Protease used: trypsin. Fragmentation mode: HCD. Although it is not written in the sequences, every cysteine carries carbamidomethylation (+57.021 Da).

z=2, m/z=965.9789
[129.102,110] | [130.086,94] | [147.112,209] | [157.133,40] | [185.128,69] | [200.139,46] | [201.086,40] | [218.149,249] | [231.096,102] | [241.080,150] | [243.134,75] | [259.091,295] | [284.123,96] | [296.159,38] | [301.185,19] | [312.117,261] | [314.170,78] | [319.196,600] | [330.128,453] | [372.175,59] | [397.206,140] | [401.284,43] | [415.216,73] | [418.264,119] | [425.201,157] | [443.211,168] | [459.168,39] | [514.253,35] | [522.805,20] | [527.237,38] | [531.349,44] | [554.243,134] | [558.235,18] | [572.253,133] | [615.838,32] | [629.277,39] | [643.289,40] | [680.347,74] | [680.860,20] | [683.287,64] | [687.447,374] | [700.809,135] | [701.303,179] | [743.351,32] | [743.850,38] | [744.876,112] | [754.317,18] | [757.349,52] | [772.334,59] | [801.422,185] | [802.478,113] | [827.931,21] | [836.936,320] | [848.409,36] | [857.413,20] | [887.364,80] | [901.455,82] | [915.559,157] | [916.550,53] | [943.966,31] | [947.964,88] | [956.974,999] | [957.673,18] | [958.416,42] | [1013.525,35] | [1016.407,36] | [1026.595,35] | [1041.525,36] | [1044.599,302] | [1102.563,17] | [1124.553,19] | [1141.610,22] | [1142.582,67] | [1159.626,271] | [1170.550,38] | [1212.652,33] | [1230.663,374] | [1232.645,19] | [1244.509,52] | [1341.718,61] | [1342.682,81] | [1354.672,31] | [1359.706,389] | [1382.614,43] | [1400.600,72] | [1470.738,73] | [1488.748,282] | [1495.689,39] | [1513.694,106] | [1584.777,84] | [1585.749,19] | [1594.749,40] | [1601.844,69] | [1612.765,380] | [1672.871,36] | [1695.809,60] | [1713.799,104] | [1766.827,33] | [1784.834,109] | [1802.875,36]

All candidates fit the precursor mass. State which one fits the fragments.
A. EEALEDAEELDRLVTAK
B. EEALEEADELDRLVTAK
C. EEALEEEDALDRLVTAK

Best fit: B
Totals of matched b and y ions: 34 for A, 38 for B and 34 for C.

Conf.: 99%
Peak identities: 129.102 = y1-18; 130.086 = y1-17; 147.112 = y1; 157.133 = int AL-28; 185.128 = int AL; 200.139 = y2-18; 201.086 = int EA; 218.149 = y2; 231.096 = a2; 241.080 = b2-18; 243.134 = int LE; 259.091 = b2; 296.159 = int EAL-18; 301.185 = y3-18; 312.117 = b3-18; 314.170 = int EAL; 319.196 = y3; 330.128 = b3; 372.175 = int LEE; 415.216 = a4; 418.264 = y4; 425.201 = b4-18; 443.211 = b4; 522.805 = y9(2+); 531.349 = y5; 554.243 = b5-18; 572.253 = b5; 615.838 = y11(2+); 683.287 = b6-18; 687.447 = y6; 700.809 = b12(2+); 701.303 = b6; 744.876 = y13(2+); 754.317 = b7-18; 757.349 = b13(2+); 772.334 = b7; 801.422 = y14(2+); 802.478 = y7; 827.931 = y15-18(2+); 836.936 = y15(2+); 848.409 = b15-18(2+); 857.413 = b15(2+); 887.364 = b8; 901.455 = y16(2+); 915.559 = y8; 956.974 = p-18(2+); 1016.407 = b9; 1026.595 = y9-18; 1044.599 = y9; 1141.610 = y10-18; 1159.626 = y10; 1212.652 = y11-18; 1230.663 = y11; 1244.509 = b11; 1342.682 = y12-17; 1359.706 = y12; 1382.614 = b12-18; 1400.600 = b12; 1470.738 = y13-18; 1488.748 = y13; 1495.689 = b13-18; 1513.694 = b13; 1584.777 = a14; 1594.749 = b14-18; 1601.844 = y14; 1612.765 = b14; 1672.871 = y15; 1695.809 = b15-18; 1713.799 = b15; 1766.827 = b16-18; 1784.834 = b16